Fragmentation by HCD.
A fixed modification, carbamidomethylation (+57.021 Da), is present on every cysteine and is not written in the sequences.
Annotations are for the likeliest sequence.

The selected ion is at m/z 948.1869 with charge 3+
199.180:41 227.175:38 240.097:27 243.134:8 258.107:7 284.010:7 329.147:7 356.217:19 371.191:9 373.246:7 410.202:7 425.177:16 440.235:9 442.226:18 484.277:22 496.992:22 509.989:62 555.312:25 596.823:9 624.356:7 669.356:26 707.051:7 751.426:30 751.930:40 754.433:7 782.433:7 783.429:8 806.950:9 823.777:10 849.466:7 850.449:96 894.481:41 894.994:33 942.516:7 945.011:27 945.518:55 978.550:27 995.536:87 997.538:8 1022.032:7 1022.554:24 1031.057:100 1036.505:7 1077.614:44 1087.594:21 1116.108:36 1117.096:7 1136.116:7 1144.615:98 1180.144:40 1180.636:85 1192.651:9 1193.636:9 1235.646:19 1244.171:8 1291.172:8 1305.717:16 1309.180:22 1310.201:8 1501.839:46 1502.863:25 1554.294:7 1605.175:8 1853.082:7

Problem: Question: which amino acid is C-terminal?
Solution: Arginine, i.e. R.

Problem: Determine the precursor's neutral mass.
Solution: Taking the proton mass 1.00728 off the m/z and then multiplying by 3 gives 2841.539 Da.

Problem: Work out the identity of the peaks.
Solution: 440.235 y3, 624.356 y5, 850.449 y7, 978.550 y8, 1077.614 y9, 1192.651 y10, 596.823 y10^2+, 1305.717 y11, 1501.839 y13, 751.426 y13^2+, 894.481 y16^2+, 945.011 y17^2+, 995.536 y18^2+, 1031.057 y19^2+, 1087.594 y20^2+, 1116.108 y21^2+, 1144.615 y22^2+, 1180.144 y23^2+, 1244.171 y24^2+, 227.175 b2, 356.217 b3, 484.277 b4, 555.312 b5, 669.356 b7, 782.433 b8, 806.950 y14-NH3^2+, 1022.554 y19-NH3^2+, 1136.116 y22-NH3^2+, 1235.646 y24-NH3^2+, 1193.636 b24-NH3^2+, 199.180 a2, 942.516 p-NH3^3+, 240.097 EQ-H2O internal, 243.134 IE internal, 258.107 EQ internal, 329.147 EQA internal, 371.191 IEQ internal, 442.226 IEQA internal, 751.930 y13^2+ isotope, 945.518 y17^2+ isotope, 1180.636 y23^2+ isotope

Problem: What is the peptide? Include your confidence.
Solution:
1. IIEQAGGLATTGTQPVLDVKPEAIHQR (confident, 99%)

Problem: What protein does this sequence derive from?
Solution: Fructose-1,6-bisphosphatase isozyme 2 (FBP2, O00757), residues 288 to 314.

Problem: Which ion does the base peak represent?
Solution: m/z 1031.057 corresponds to y19^2+, i.e. the last 19 residues (ATTGTQPVLDVKPEAIHQR), charge 2+.

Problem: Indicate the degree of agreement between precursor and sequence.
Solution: +1.4 ppm, based on a calculated m/z of 948.1856.